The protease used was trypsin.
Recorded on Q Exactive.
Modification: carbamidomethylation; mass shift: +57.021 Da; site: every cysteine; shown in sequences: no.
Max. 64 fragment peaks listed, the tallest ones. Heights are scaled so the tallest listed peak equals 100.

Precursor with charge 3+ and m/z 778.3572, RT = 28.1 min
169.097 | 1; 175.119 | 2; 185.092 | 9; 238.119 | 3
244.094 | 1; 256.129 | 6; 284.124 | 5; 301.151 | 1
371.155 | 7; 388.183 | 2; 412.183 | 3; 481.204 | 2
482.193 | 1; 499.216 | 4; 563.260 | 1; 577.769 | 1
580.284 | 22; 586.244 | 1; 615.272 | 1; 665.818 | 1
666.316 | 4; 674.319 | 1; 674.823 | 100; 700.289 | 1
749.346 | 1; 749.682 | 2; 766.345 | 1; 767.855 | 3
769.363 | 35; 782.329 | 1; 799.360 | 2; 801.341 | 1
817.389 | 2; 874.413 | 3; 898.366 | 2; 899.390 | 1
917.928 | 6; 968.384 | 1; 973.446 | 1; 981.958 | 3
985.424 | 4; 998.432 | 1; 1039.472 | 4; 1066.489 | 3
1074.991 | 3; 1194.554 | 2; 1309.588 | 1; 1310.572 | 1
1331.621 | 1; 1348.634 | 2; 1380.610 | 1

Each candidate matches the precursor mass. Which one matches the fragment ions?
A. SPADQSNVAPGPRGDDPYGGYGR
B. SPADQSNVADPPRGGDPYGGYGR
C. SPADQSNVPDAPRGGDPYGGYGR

Choice B (SPADQSNVADPPRGGDPYGGYGR). Tally of matched b and y ions: 17 for A, 21 for B and 18 for C.

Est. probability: 0.99
What each peak is: 169.097 internal PA, 175.119 y1, 185.092 b2, 238.119 b3-H2O, 244.094 internal DQ, 256.129 b3, 284.124 internal PAD, 301.151 internal SNV, 371.155 b4, 412.183 internal PADQ, 481.204 b5-H2O, 482.193 b5-NH3, 499.216 b5, 577.769 y11 2+, 580.284 internal PPRGGD, 586.244 b6, 665.818 y13-H2O 2+, 666.316 y13-NH3 2+, 674.823 y13 2+, 700.289 b7, 749.346 y22 3+, 749.682 y22 3+ isotope, 767.855 y15 2+, 769.363 y7, 782.329 b8-NH3, 799.360 b8, 817.389 y16 2+, 874.413 y17 2+, 917.928 y18 2+, 968.384 b10-NH3, 973.446 y19-NH3 2+, 981.958 y19 2+, 985.424 b10, 998.432 y10, 1039.472 y20 2+, 1074.991 y21 2+, 1331.621 y13-NH3, 1348.634 y13